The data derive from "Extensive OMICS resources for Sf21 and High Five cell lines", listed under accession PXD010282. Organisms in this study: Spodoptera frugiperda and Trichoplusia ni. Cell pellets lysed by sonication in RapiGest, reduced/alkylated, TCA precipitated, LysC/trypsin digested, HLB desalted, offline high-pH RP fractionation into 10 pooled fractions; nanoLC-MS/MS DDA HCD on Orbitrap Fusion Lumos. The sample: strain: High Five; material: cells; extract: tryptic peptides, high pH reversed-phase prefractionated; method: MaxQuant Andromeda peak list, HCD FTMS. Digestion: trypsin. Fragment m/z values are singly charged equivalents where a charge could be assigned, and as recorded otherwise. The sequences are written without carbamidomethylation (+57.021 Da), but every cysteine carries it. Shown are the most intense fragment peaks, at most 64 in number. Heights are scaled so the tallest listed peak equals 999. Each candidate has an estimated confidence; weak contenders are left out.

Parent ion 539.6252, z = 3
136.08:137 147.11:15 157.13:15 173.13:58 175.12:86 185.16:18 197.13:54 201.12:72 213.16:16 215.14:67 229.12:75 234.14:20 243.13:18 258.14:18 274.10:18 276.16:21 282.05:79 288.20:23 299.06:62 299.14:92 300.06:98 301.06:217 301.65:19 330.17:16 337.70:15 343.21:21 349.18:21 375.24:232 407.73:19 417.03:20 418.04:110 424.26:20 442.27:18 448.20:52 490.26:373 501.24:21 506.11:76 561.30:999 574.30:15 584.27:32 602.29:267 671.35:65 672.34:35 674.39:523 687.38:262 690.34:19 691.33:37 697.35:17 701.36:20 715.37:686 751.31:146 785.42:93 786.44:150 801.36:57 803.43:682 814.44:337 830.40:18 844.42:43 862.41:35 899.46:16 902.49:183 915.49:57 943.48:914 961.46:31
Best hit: TNRETIVEIADSIR 99%
Calculated monoisotopic mass: 1615.8529 Da | Error: +0.5 ppm | Share of listed intensity explained: 79% | Neutral mass: 1615.854 Da | Order taken from the database: T1-E4
Peak identities: internal SI-CO = 173.13, y1 = 175.12, internal IV-CO = 185.16, internal TI-H2O = 197.13, internal SI = 201.12, internal IV = 213.16, internal TI = 215.14, internal VE = 229.12, y2 = 288.20, b5^2 = 301.65, y6^2 = 337.70, b6-H2O^2 = 349.18, y3 = 375.24, b7^2 = 407.73, y4 = 490.26, b4 = 501.24, y5 = 561.30, a5 = 574.30, b5-H2O = 584.27, b5 = 602.29, y6 = 674.39, a6 = 687.38, b6 = 715.37, y7-H2O = 785.42, a7 = 786.44, y7 = 803.43, b7 = 814.44, y8 = 902.49, a8 = 915.49, b8 = 943.48